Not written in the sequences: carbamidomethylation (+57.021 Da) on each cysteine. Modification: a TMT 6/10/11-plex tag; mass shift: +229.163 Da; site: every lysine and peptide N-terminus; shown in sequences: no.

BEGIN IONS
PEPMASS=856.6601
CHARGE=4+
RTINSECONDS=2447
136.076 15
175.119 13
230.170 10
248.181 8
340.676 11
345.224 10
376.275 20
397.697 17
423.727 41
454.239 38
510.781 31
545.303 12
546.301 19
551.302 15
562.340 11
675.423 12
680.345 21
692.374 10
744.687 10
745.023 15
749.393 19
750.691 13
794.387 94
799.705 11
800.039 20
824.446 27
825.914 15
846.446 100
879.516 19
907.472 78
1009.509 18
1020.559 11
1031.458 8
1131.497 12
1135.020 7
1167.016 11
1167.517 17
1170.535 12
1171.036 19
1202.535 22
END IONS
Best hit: GTYENLIAAAEGEHHENTTM[+15.9949]YPGFAEVAR 99%
Elemental formula: C146[13C]4H224N39[15N]O50S
Mass error: +2.1 ppm
Bond coverage: 15 of 28
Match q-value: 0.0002
Source protein: Rubrerythrin (DQK91_18450, A0A6P1ZBI9)
Precursor neutral mass: 3422.611 Da
Order taken from the database: G1-Y3, A10-E11, G12-M20, A25-E26, V27-A28
Assignments: 136.076: imm Y, 175.119: y1, 230.170: tag ion, 345.224: y3, 423.727: y8^2+, 545.303: y5, 551.302: b3, 680.345: b4, 692.374: y6, 749.393: y7, 794.387: b5, 846.446: y8, 907.472: b6, 1009.509: y9, 1020.559: b7, 1031.458: y18^2+, 1131.497: y20^2+, 1135.020: y21-64^2+, 1167.016: y21^2+, 1167.517: y21^2+ iso1, 1170.535: y22-64^2+, 1171.036: y22-64^2+ iso1, 1202.535: y22^2+

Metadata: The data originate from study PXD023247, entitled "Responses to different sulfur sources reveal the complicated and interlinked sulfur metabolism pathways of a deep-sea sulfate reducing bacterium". The sample material stems from Oceanidesulfovibrio marinus. Sample conditions: run type: fraction series; strain: CS1; material: cells. The digest was prepared with trypsin. The spectra come from Q Exactive Plus, and fragmentation was by HCD.